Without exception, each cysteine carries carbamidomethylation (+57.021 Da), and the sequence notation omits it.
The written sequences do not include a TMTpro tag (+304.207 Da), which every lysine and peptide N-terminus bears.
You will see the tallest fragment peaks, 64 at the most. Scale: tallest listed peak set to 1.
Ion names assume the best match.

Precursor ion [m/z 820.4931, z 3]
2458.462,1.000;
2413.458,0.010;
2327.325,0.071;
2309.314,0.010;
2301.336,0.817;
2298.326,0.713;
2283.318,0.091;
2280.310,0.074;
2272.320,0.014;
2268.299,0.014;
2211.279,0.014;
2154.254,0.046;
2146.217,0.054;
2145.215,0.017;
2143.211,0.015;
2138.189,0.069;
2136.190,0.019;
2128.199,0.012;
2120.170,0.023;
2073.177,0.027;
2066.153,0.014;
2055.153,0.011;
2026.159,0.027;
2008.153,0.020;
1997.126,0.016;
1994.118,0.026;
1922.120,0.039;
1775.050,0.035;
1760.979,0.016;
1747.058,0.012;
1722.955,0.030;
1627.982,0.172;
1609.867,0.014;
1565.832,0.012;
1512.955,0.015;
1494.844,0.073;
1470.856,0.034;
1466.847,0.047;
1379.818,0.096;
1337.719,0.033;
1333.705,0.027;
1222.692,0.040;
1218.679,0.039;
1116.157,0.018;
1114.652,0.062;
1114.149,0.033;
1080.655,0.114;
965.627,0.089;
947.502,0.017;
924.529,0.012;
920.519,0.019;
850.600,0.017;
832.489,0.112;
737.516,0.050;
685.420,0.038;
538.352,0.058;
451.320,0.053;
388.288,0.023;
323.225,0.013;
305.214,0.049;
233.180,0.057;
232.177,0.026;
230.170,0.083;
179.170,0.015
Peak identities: tag ion (305.214); y1 (451.320); y2 (538.352); y3 (685.420); b1 (737.516); y4 (832.489); b2 (850.600); b3 (965.627); b4 (1080.655); y6 (1379.818); y7 (1494.844); b5 (1512.955); y8 (1609.867); b6 (1627.982); y9 (1722.955); a7 (1747.058); b7 (1775.050); b8 (1922.120)
Leading candidate: KLDDKDFFSK
Confidence: firm, 99%
Alternative assignments: none
Error: -0.1 ppm | From protein: Copine 4 (Cpne4, A0ABK0LVU1) | Protein's organism: Rattus norvegicus | Observed mass: 2458.457 Da | Stretches of unproven order: none

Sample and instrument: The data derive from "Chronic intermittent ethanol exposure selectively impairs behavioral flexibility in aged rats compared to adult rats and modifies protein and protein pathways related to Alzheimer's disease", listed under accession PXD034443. Source organism: Rattus norvegicus. Experimental condition: material: hippocampus; time: aged (70 weeks old at start); tmt mix: ethanol gavage and water gavage rats; fraction: 14. The protease here was trypsin. Instrument used: Q Exactive HF.